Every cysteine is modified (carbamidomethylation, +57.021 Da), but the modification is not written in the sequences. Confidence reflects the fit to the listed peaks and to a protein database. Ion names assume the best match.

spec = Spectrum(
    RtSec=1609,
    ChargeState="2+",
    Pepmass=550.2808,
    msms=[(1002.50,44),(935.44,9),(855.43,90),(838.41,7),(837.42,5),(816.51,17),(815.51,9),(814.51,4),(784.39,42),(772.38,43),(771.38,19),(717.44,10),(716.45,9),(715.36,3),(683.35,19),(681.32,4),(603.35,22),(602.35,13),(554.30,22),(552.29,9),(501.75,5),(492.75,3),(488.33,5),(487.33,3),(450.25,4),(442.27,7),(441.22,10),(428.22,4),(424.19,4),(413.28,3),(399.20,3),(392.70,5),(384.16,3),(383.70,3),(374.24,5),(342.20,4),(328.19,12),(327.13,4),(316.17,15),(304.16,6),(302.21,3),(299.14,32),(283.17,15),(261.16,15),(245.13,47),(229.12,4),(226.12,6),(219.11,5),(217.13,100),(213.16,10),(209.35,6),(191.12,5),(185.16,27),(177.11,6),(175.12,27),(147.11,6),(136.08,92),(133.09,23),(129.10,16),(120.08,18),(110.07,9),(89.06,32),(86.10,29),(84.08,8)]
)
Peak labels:
- 175.12: y1
- 304.16: y2
- 441.22: y3
- 554.30: y4
- 683.35: y5
- 784.39: y6
- 392.70: y6^2+
- 855.43: y7
- 428.22: y7^2+
- 1002.50: y8
- 501.75: y8^2+
- 245.13: b2
- 316.17: b3
- 424.19: y3-NH3
- 383.70: y6-H2O^2+
- 837.42: y7-H2O
- 838.41: y7-NH3
- 492.75: y8-H2O^2+
- 399.20: b4-H2O
- 217.13: a2
- 191.12: int. FA-CO
- 219.11: int. FA
- 86.10: L/I immonium
- 110.07: H immonium
- 120.08: F immonium
Possible peptides:
1. PFATELHER (99%)
PTMs: none | Monoisotopic mass: 1098.5458 Da | Bond coverage: 8 of 8 | Precursor neutral mass: 1098.547 Da | Cleavage: one end was not made by the enzyme

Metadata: The analysed material came from Ursus arctos arctos. Conditions of this sample: material: blood plasma (EDTA); extract: 50K MWCO filter permeate. Proteolytic enzyme: trypsin. The fragmentation method was HCD, and the measurements were made on Q Exactive HF.